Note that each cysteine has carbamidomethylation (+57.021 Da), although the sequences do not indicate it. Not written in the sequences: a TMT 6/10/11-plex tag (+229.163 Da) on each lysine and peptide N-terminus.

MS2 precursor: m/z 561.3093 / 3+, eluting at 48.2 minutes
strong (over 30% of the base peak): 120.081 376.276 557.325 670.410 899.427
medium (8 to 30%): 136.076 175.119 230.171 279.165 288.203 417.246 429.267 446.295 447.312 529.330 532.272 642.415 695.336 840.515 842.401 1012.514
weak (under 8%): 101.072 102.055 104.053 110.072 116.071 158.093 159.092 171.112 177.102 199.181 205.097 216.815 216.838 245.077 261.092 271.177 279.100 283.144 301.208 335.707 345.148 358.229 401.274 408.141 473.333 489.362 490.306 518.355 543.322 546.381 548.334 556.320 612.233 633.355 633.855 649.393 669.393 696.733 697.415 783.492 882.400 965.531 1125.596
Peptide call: AGAQLIGFYDEIR, confident
Modifications: only the fixed ones
Calculated monoisotopic mass: 1680.9038 Da
Precursor error: +1.3 ppm
Share of listed intensity explained: 78%
Cleavages seen: 12 of 12
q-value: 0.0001
Taxon: Rattus norvegicus
Order not shown by the fragments: none
Peak annotations: imm Q (101.072), imm E (102.055), imm F (120.081), imm Y (136.076), y1-NH3 (158.093), int. IG (171.112), y1 (175.119), int. GF-CO (177.102), int. GF (205.097), intact tag (230.171), int. DE (245.077), y2-NH3 (271.177), int. YD (279.100), y2 (288.203), b1 (301.208), b2 (358.229), a3 (401.274), int. YDE (408.141), y3 (417.246), b3 (429.267), a4 (529.330), y4 (532.272), b4 (557.325), a5 (642.415), b5 (670.410), y5 (695.336), b6 (783.492), b7 (840.515), y6 (842.401), y7-NH3 (882.400), y7 (899.427), y8 (1012.514), y9 (1125.596)

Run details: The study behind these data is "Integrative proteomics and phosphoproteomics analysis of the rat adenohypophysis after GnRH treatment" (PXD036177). Source organism: Rattus norvegicus. Experimental condition: material: adenohypophysis; multiplexed conditions: negative control and GnRH (gonadorelin) treated. Peptides were produced with trypsin as the protease. The instrument in this experiment was Q Exactive HF; ions were fragmented by HCD.